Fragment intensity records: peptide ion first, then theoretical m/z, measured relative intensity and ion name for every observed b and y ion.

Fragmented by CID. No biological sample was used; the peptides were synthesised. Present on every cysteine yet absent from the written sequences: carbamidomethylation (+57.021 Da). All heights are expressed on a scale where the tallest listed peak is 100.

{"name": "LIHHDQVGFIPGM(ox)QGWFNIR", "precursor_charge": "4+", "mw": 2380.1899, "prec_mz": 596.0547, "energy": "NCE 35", "masses": [175.119,275.161,288.203,368.200,372.693,396.711,402.246,422.227,438.903,450.738,460.741,487.915,524.272,530.601,534.258,549.314,580.814,611.295,616.320,629.341,657.851,660.658,667.837,673.328,698.672,719.015,731.369,735.394,736.367,744.379,756.709,769.882,792.415,795.398,819.417,823.909,843.447,916.949,920.474,1047.537,1160.621], "heights": [1,2,2,8,2,4,14,10,2,2,9,37,25,22,7,100,96,30,1,3,34,6,4,9,5,4,29,23,20,2,2,5,27,11,3,40,2,3,14,5,5], "annotation": ["y1","y4^2","y2","y5^2","b6^2","y6^2","y3","b7^2","b12^3","b8^2","y7^2","b13^3","b9^2","b14^3","y8^2","y4","b10^2","y10^2","b5","b11^2","b12^2","b17^3","y11^2","y17^3","b18^3","y18^3","b13^2","y5","b19^3","b6","y19^3","y13^2","y6","b14^2","y14^2","b15^2","b7","b16^2","y7","b9","b10"]}

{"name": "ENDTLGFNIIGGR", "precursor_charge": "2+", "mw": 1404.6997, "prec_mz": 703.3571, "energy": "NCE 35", "masses": [232.140,289.162,359.120,402.246,460.167,515.330,524.301,573.251,581.814,629.373,630.273,776.441,777.341,833.463,891.384,946.547,1004.468,1047.595,1117.552,1162.621,1174.574,1231.595], "heights": [3,29,2,27,3,9,1,17,1,36,10,16,11,100,2,21,9,7,12,5,4,1], "annotation": ["y2","y3","b3","y4","b4","y5","y10^2","b5","y11^2","y6","b6","y7","b7","y8","b8","y9","b9","y10","b10","y11","b11","b12"]}

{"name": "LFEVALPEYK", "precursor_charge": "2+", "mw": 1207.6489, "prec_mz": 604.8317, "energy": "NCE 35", "masses": [261.160,310.176,390.202,474.755,489.271,536.271,548.290,560.308,649.356,673.392,720.393,819.461,899.487,948.504,1062.551,1095.572], "heights": [30,5,28,6,34,100,3,42,56,71,75,46,4,81,8,3], "annotation": ["b2","y2","b3","y8^2","b4","y4","y9^2","b5","y5","b6","y6","y7","b8","y8","b9","y9"]}

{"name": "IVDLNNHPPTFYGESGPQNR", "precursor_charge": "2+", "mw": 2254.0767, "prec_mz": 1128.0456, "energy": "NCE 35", "masses": [514.273,571.295,577.765,658.327,669.357,676.815,706.354,725.341,787.369,793.871,806.416,842.902,844.391,850.892,871.413,903.468,907.914,964.456,983.968,1000.521,1007.454,1021.969,1071.504,1101.569,1154.522,1248.637,1255.570,1352.623,1411.700,1449.676,1468.722,1586.735,1597.765,1684.797,1700.778,1741.818], "heights": [2,3,2,9,3,3,2,12,2,4,28,2,9,4,2,3,3,36,2,7,7,4,1,9,6,2,4,12,5,100,2,4,4,1,2,2], "annotation": ["y4","y5","y10^2","y6","b6","y12^2","b12^2","y13^2","y7","y14^2","b7","b15^2","y8","y15^2","b16^2","b8","y16^2","y17^2","b18^2","b9","y9","y18^2","y19^2","b10","y10","b11","y11","y12","b12","y13","b13","y14","b14","b15","y15","b16"]}

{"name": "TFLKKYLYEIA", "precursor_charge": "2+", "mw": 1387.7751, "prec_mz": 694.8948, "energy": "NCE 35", "masses": [203.139,249.123,309.702,332.182,362.207,447.776,490.302,495.245,514.295,529.308,570.837,593.829,608.329,618.397,644.371,650.371,771.392,781.461,894.545,899.487,1027.582,1057.608,1140.666,1186.651], "heights": [4,40,2,2,15,3,6,9,3,10,38,52,6,15,8,100,2,10,38,25,22,27,12,25], "annotation": ["y2","b2","b5^2","y3","b3","b7^2","b4","y4","y8^2","b8^2","y9^2","b9^2","y5","b5","y10^2","b10^2","y6","b6","b7","y7","y8","b8","y9","b9"]}

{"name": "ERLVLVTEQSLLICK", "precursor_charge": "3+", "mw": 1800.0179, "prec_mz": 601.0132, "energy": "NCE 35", "masses": [267.159,286.151,307.143,323.701,355.732,399.235,406.255,420.228,431.247,470.777,495.768,498.303,533.312,534.806,546.292,578.322,611.388,634.864,646.396,652.368,691.406,701.902,710.456,733.428,747.948,811.504,827.963,836.495,861.486,940.546,990.529,1068.605,1091.577], "heights": [2,2,56,2,13,5,13,84,8,18,8,7,77,29,24,51,8,44,39,8,100,9,33,48,65,19,74,2,25,10,8,5,5], "annotation": ["y4^2","b2","y2","y5^2","b6^2","b3","b7^2","y3","y7^2","b8^2","y8^2","b4","y4","b9^2","y9^2","b10^2","b5","b11^2","y5","y11^2","b12^2","y12^2","b6","y6","b13^2","b7","b14^2","y14^2","y7","b8","y8","b9","y9"]}

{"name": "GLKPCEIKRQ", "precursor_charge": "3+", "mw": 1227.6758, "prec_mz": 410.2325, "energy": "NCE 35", "masses": [147.076,171.113,272.682,299.208,303.178,337.203,343.171,396.261,399.713,417.219,431.272,465.745,529.792,541.811,544.357,556.291,586.334,673.399,685.334], "heights": [6,6,31,2,6,1,1,30,5,3,11,100,54,21,5,1,1,4,10], "annotation": ["y1","b2","y4^2","b3","y2","y5^2","b6^2","b4","b7^2","y6^2","y3","y7^2","y8^2","b9^2","y4","b5","y9^2","y5","b6"]}

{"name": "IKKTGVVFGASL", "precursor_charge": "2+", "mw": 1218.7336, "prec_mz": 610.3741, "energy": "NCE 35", "masses": [219.134,242.186,290.171,347.193,363.747,370.281,437.281,465.792,471.329,489.785,494.261,501.311,528.350,544.827,553.832,593.329,627.419,692.398,726.487,749.419,850.467,873.556,930.577,978.562,1001.614,1088.646,1106.657], "heights": [10,9,2,3,7,2,3,3,7,3,19,22,10,100,54,24,15,2,30,5,15,22,5,32,15,4,2], "annotation": ["y2","b2","y3","y4","b7^2","b3","b8^2","b9^2","b4","y10^2","y5","b10^2","b5","b11^2","y11^2","y6","b6","y7","b7","y8","y9","b8","b9","y10","b10","b11","y11"]}

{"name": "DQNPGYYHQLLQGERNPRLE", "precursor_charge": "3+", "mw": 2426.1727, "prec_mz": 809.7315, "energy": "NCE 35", "masses": [244.093,358.136,549.786,606.328,662.870,726.900,729.344,784.442,795.429,876.961,957.448,958.492,987.003,1035.529,1084.025,1092.551], "heights": [2,2,1,1,2,2,20,6,8,15,1,10,12,100,2,26], "annotation": ["b2","b3","y9^2","y10^2","y11^2","y12^2","b12^2","y6","y13^2","y14^2","b16^2","y15^2","y16^2","y17^2","b18^2","y18^2"]}

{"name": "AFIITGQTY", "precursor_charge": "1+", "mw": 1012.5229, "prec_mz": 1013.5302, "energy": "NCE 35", "masses": [332.197,411.187,445.281,546.329,569.257,603.350,682.341,731.409,795.425,832.456], "heights": [5,2,9,23,29,12,23,52,11,100], "annotation": ["b3","y3","b4","b5","y5","b6","y6","b7","y7","b8"]}

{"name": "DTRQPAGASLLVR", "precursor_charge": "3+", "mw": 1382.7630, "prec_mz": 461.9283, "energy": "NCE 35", "masses": [175.119,217.082,250.681,274.187,294.197,299.651,329.716,335.169,358.227,363.680,373.183,387.271,399.199,442.272,499.257,500.355,501.242,506.301,555.799,584.352,587.388,598.294,605.333,634.875,658.425,669.331,715.446,726.353,786.483,797.390,884.422], "heights": [3,4,3,17,13,12,5,100,5,16,2,53,78,47,48,30,18,1,29,14,45,2,8,6,7,14,49,5,3,9,2], "annotation": ["y1","b2","y4^2","y2","y5^2","b5^2","y6^2","b6^2","y7^2","b7^2","b3","y3","b8^2","y9^2","b10^2","y4","b4","y10^2","b11^2","y11^2","y5","b5","b12^2","y12^2","y6","b6","y7","b7","y8","b8","b9"]}